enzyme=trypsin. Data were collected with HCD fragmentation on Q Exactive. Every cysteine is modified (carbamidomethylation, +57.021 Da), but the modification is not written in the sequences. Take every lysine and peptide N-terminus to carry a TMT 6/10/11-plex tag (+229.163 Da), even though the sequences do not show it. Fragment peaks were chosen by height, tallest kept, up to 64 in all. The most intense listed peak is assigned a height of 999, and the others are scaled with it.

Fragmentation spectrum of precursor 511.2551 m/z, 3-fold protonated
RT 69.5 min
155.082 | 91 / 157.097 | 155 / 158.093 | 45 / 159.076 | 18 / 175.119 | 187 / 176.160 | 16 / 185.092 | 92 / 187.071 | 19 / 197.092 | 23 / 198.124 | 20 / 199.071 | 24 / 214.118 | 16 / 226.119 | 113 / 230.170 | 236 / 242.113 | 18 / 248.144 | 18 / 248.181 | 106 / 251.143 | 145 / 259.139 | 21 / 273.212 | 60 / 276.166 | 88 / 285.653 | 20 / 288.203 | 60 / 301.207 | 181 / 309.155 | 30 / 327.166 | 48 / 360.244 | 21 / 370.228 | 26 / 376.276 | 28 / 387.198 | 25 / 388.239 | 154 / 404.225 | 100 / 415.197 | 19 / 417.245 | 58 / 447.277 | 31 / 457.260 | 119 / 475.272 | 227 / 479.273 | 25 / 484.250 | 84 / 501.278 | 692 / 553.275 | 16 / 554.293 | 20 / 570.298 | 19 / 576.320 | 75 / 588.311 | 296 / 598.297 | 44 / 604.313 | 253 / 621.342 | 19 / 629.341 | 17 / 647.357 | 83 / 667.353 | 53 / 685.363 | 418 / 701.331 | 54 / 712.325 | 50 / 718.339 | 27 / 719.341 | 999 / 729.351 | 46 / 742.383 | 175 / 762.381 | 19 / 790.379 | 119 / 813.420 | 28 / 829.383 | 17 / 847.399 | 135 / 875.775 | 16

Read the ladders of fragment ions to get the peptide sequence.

With m/z 511.2551 and charge 3+, the precursor has a neutral mass of 1530.743 Da.

Reading from the C-terminal end, the y series starts at water plus a proton (19.018):
y1 175.119: +156.101 = R
y2 276.166: +101.047 = T
y3 404.225: +128.059 = Q
y4 501.278: +97.053 = P
y5 588.311: +87.033 = S
y6 685.363: +97.052 = P
y7 742.383: +57.020 = G
y8 813.420: +71.037 = A
Whole peptide (MH+) minus the last y ion: 718.33 = an open gap

b series | from N-terminus | start H+ (1.007):
b1 301.207: +300.200 = A with the terminal +229.16
b2 388.239: +87.032 = S
b3 475.272: +87.033 = S
b4 604.313: +129.041 = E
b5 719.341: +115.028 = D
b6 790.379: +71.038 = A
b7 847.399: +57.020 = G

The peptide comes out as ASSEDAGPSPQTR, calculated mass 1530.748 Da.

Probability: 0.99
Assigned peaks: 719.341 is b5 | 501.278 is y4 | 685.363 is y6 | 588.311 is y5 | 604.313 is b4 | 230.170 is whole tag | 475.272 is b3 | 175.119 is y1 | 301.207 is b1 | 742.383 is y7 | 157.097 is int. PS-CO | 388.239 is b2 | 251.143 is y4++ | 847.399 is b7 | 790.379 is b6 | 457.260 is b3-H2O | 226.119 is int. PQ | 404.225 is y3 | 185.092 is int. PS | 155.082 is int. GP | 276.166 is y2 | 484.250 is y4-NH3 | 576.320 is a4 | 273.212 is a1 | 701.331 is b5-H2O | 667.353 is y6-H2O | 327.166 is int. PQT | 158.093 is y1-NH3 | 447.277 is a3 | 309.155 is int. PQT-H2O | 813.420 is y8 | 370.228 is b2-H2O | 387.198 is y3-NH3 | 360.244 is a2 | 259.139 is y2-NH3 | 198.124 is int. PQ-CO | 285.653 is y5-H2O++ | 187.071 is int. DA | 570.298 is y5-H2O | 762.381 is a6 | 242.113 is int. GPS | 159.076 is int. DA-CO | 829.383 is b7-H2O